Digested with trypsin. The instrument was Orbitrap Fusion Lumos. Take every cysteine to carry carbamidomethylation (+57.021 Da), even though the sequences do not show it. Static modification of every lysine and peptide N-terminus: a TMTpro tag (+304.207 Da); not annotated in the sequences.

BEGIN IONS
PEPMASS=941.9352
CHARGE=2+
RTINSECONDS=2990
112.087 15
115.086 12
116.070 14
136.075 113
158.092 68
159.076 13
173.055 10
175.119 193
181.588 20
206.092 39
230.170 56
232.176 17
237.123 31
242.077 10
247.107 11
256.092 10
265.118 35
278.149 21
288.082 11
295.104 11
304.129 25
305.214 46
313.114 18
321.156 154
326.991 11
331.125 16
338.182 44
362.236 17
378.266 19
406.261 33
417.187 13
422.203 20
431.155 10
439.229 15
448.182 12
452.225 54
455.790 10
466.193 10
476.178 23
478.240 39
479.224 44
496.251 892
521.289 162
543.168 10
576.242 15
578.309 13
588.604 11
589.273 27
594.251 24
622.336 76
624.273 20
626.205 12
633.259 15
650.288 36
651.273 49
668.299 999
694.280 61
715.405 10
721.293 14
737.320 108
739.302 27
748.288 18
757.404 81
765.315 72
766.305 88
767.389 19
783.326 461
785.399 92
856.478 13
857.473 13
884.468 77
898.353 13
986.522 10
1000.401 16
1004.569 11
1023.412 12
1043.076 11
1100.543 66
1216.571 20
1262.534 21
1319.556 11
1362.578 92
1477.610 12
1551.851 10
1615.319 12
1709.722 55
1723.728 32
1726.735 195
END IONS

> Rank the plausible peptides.
TDTYVTDN(+0.98)GDGTYR [99%]

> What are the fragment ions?
175.12,y1
338.18,y2
439.23,y3
496.25,y4
668.30,y6
783.33,y7
898.35,y8
1362.58,y12
1477.61,y13
739.30,y13++
406.26,b1
521.29,b2
622.34,b3
785.40,b4
884.47,b5
1100.54,b7
158.09,y1-NH3
321.16,y2-NH3
422.20,y3-NH3
478.24,y4-H2O
479.22,y4-NH3
594.25,y5-NH3
650.29,y6-H2O
651.27,y6-NH3
765.32,y7-H2O
766.31,y7-NH3
767.39,b4-H2O
378.27,a1
757.40,a4
856.48,a5
159.08,internal-GT
173.06,internal-N(+0.98)G
237.12,internal-TY-CO
247.11,internal-TY-H2O
265.12,internal-TY
288.08,internal-DN(+0.98)G
331.13,internal-GDGT
112.09,Imm-R-NH3
136.08,Imm-Y
305.21,intact tag
857.47,a5 isotope

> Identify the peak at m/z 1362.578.
The ion observed at m/z 1362.578 is y12. It represents the last 12 residues (TYVTDNGDGTYR), charge 1+.

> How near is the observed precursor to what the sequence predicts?
Against the calculated m/z of 941.9349, the error is +0.3 ppm.

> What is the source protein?
Filamin-C (Flnc, Q8VHX6), residues 1301 to 1314.

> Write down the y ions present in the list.
y1, y2, y3, y4, y6, y7, y8, y12 and y13.